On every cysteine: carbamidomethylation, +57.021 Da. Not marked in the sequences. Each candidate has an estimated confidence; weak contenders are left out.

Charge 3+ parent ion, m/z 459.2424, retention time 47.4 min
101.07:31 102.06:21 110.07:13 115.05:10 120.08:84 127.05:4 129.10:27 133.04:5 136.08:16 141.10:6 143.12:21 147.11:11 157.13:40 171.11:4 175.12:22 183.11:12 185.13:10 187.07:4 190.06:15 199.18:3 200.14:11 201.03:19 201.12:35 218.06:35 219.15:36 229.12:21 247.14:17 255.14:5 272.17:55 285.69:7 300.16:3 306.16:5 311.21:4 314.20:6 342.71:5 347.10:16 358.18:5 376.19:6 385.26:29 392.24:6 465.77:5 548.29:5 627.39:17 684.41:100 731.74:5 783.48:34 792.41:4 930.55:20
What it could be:
1. GCEVFVGK[+114.0429]IPR: 99%
Modifications: a diglycine remnant of ubiquitin on K8
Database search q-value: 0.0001
Measured neutral mass: 1374.705 Da
Stretches of unproven order: G1-C2
Explained peaks: y1 175.12; y2 272.17; y3 385.26; y4 627.39; y4++ 314.20; y5 684.41; y5++ 342.71; y6 783.48; y6++ 392.24; y7 930.55; b2 218.06; b3 347.10; y2-NH3 255.14; a2 190.06; EV-CO internal 201.12; VF-CO internal 219.15; EV internal 229.12; VF internal 247.14; GK[+114.0429] internal 300.16; EVF-H2O internal 358.18; EVF internal 376.19; immonium E 102.06; immonium F 120.08; immonium C(cam) 133.04

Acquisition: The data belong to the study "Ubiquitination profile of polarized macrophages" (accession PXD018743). The origin of the sample is Mus musculus. The sample: material: macrophages; treatment: lipopolysaccharide; extract: K-ε-GG ubiquitin remnant peptide enrichment. Proteolysis was carried out with trypsin. Spectra were recorded on Q Exactive using HCD fragmentation.